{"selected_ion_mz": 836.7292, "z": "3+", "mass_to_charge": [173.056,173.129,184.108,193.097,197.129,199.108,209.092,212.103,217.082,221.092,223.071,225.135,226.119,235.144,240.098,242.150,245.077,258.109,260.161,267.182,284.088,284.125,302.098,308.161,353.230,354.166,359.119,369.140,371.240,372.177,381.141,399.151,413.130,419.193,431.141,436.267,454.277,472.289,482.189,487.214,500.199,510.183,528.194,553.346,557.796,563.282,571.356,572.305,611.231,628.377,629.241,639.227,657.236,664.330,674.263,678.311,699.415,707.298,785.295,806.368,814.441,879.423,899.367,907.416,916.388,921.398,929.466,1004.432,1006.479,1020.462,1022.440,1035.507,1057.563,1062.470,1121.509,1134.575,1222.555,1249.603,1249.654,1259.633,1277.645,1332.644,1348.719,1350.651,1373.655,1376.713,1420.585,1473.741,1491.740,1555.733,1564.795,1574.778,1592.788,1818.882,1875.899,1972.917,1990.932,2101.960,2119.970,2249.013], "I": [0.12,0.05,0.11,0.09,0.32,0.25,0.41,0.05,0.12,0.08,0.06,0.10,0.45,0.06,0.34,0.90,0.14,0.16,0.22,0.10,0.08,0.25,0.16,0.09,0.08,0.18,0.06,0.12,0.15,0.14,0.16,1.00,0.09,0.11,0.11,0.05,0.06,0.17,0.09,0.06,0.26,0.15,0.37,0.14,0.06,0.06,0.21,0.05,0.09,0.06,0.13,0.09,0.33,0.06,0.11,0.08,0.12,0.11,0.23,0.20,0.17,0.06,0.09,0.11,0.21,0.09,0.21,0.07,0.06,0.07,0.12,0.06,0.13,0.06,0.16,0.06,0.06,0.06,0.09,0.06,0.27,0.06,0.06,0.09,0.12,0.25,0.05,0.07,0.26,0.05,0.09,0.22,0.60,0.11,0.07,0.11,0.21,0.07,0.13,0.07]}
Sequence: NKKTVGADDKGYVDTPEGDEEQL [99%]
Mods: none
Theoretical neutral mass: 2507.1664 Da
Error: -0.2 ppm
Intensity explained: 57%
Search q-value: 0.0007
From protein: Cathepsin L-like (cpl-1, O45734)
Position in protein: 220-242
Precursor neutral mass: 2507.166 Da
Stretches of unproven order: N1-K3, P16-E17, Q22-L23
Peak labels: y2 (260.161), y8 (916.388), b3 (371.240), b4 (472.289), b5 (571.356), b6 (628.377), b7 (699.415), b8 (814.441), b9 (929.466), b10 (1057.563), b11 2+ (557.796), b12 (1277.645), b13 (1376.713), b14 (1491.740), b15 (1592.788), b17 (1818.882), b18 (1875.899), b19 (1990.932), b20 (2119.970), b21 (2249.013), y2-H2O (242.150), y3-NH3 (372.177), y8-NH3 (899.367), b2-H2O (225.135), b2-NH3 (226.119), b3-H2O (353.230), b4-H2O (454.277), b5-H2O (553.346), b12-H2O (1259.633), b14-H2O (1473.741), b15-H2O (1574.778), b19-H2O (1972.917), b20-H2O (2101.960), a12 (1249.654), a13 (1348.719), a15 (1564.795), int. PEG (284.125), int. ADD (302.098), int. GADD (359.119), int. PEGD (399.151), int. EGDE (431.141), int. PEGDE (528.194), int. PEGDEE (657.236)

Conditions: Species of origin: Caenorhabditis elegans. The sample: strain: syp-4::ha(ie29); gfp::cosa-1(meIs8); genotype: HA-tagged SYP-4, GFP-tagged COSA-1; material: meiotic nuclei from germline; time: young adult (48 hours after L1); medium: peptone-enriched nematode growth medium with E. coli OP50; treatment: bait: anti-HA antibody (SYP-4::HA); extract: anti-HA immunoprecipitation, in-gel digestion. Cleaved with chymotrypsin.